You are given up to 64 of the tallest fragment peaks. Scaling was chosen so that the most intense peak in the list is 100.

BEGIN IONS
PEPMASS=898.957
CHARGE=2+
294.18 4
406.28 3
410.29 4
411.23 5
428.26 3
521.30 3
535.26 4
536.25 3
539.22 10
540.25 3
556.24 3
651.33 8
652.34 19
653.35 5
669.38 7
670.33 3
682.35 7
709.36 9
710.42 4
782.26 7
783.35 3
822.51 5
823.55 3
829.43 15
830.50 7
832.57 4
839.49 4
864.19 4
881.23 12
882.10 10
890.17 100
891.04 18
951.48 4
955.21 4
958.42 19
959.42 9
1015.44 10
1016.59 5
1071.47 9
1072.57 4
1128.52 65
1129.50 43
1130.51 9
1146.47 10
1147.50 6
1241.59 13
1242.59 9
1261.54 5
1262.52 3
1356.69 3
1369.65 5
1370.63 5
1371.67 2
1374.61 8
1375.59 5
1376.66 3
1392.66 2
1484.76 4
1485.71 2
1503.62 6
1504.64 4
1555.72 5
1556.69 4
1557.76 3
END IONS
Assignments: y4 at 406.28, y5 +E at 535.26, y6 +F at 682.35, y7 +F at 829.43, y8 +E at 958.42, y9 +L at 1071.47, y10 +G at 1128.52, y11 +I at 1241.59, y12 +Q at 1369.65, y13 +D at 1484.76, y14 +A at 1555.72, b4 at 428.26, b5 +Q at 556.24, b6 +I at 669.38, b8 +GL at 839.49, b4-H2O at 410.29, b4-NH3 at 411.23, b5-NH3 at 539.22, b6-H2O at 651.33, b6-NH3 at 652.34, b7-NH3 at 709.36, b8-NH3 at 822.51, b9-NH3 at 951.48, b12-NH3 at 1374.61, precursor-H2O^2+ at 890.17, b5-NH3 isotope at 540.25, b6-NH3 isotope at 653.35, b6 isotope at 670.33, b7-NH3 isotope at 710.42, b8-NH3 isotope at 823.55, y7 isotope at 830.50, y8 isotope at 959.42, y9 isotope at 1072.57, y10 isotope at 1129.50, y11 isotope at 1242.59, y12 isotope at 1370.63, b12-NH3 isotope at 1375.59, y13 isotope at 1485.71, y14 isotope at 1556.69
Suggested sequence: QLADQIGLEFFETSAK (confidence 99%)
Mods: none
Chemical formula: C81H125N19O27
Calculated mass: 1795.8992 Da
Backbone bonds with an ion: 11 of 15
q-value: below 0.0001
Precursor neutral mass: 1795.899 Da
Residues whose order the peaks leave open: Q1-L2, T13-K16

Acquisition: The sample analysed here came from Magallana gigas. The proteins had been digested by trypsin. MS2 resolution: low (0.5 m/z tolerance).